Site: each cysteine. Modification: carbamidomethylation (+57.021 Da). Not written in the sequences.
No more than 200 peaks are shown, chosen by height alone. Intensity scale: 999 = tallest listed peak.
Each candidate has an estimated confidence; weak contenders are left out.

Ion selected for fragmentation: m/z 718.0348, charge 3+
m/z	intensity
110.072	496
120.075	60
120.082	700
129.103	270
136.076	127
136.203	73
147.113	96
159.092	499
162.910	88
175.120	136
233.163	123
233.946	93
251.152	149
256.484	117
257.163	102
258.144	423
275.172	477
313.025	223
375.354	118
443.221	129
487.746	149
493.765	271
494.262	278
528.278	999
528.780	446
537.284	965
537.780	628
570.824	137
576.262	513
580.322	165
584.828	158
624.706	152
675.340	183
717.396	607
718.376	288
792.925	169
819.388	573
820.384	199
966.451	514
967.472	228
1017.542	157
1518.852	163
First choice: VAWHLLHESLFGSVADDQK, probability 90%
Mods: none
Calculated monoisotopic mass: 2151.0749 Da
Precursor error: +3.6 ppm
Explained intensity: 66%
Bond coverage: 8 of 18
From protein: Histone-binding protein RBBP7 (RBBP7, Q16576)
Residues: 232-250
Fragment annotation:
| m/z | ion |
|---|---|
| 528.278 | b9-H2O 2+ |
| 537.284 | b9 2+ |
| 120.082 | Imm-F |
| 819.388 | y8 |
| 966.451 | y9 |
| 576.262 | y5 |
| 159.092 | Imm-W |
| 110.072 | Imm-H |
| 275.172 | y2 |
| 528.780 | b9-H2O 2+ 13C |
| 258.144 | y2-NH3 |
| 494.262 | b8 2+ 13C |
| 493.765 | b8 2+ |
| 129.103 | y1-H2O |
| 820.384 | y8 13C |
| 675.340 | y6 |
| 251.152 | internal-HL |
| 257.163 | y2-H2O |
| 147.113 | y1 |

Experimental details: Sample source (organism): Homo sapiens. The experiment used HCD for fragmentation.